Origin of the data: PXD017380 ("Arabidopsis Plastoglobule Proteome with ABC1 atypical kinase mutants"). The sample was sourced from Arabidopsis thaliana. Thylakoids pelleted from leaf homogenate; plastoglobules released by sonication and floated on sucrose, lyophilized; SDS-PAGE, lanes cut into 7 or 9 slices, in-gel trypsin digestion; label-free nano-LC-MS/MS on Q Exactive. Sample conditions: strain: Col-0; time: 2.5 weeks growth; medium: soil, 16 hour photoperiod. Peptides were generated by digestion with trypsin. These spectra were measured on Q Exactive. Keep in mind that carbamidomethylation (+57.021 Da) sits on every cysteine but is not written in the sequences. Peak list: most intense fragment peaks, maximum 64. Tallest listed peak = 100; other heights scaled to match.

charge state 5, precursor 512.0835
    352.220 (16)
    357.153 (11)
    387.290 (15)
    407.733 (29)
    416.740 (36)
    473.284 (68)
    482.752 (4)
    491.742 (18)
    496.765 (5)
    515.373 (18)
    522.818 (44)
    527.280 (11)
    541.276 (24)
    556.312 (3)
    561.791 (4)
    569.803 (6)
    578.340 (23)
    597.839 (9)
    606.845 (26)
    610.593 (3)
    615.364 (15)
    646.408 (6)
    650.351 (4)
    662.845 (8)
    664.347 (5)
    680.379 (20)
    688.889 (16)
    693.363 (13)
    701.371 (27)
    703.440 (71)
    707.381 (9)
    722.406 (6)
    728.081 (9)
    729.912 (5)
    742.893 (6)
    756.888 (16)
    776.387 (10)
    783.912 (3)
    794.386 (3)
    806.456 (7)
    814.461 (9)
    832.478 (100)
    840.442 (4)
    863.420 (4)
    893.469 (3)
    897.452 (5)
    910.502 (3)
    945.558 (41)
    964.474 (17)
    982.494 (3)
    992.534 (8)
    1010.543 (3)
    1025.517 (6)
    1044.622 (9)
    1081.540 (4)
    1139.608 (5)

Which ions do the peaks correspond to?
832.478 y7+ | 703.440 y6+ | 473.284 y8++ | 522.818 y9++ | 945.558 y8+ | 416.740 y7++ | 407.733 y7-H2O++ | 606.845 y11-NH3++ | 541.276 b9++ | 578.340 y10-NH3++ | 680.379 y12-NH3++ | 491.742 b8++ | 515.373 y4+ | 964.474 b8-H2O+ | 756.888 b13++ | 352.220 y6++ | 688.889 y12++ | 615.364 y11++ | 357.153 b3-H2O+ | 728.081 y19+++ | 814.461 y7-H2O+ | 1044.622 y9+ | 646.408 y5+ | 729.912 y13-NH3++ | 664.347 b11++ | 1081.540 b9+ | 982.494 b8+

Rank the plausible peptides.
TSWLDNKHVVFGQVIEGMKLVR
Confidence: 0.99